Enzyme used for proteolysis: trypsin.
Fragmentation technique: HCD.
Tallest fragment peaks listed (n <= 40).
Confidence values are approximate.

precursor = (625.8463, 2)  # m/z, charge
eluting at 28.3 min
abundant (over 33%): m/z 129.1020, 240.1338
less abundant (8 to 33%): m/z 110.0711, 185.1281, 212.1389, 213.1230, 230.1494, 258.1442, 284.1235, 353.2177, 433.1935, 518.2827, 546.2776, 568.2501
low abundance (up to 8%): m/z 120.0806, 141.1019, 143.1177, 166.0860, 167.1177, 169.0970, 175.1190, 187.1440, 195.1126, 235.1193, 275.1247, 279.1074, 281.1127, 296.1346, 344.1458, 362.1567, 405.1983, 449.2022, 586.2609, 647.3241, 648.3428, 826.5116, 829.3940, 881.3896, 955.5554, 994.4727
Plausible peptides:
1) [Carbamidomethyl]-THEQLTPLVR - unlikely
2) TH[Carbamidomethyl]EQLTPLVR - unlikely
The doubt is over which residue is modified.
Precursor neutral mass: 1249.678 Da
Fragment ions for the leading candidate:
m/z 110.07: imm. H
m/z 175.12: y1
m/z 296.13: b2
m/z 826.51: y7
m/z 955.56: y8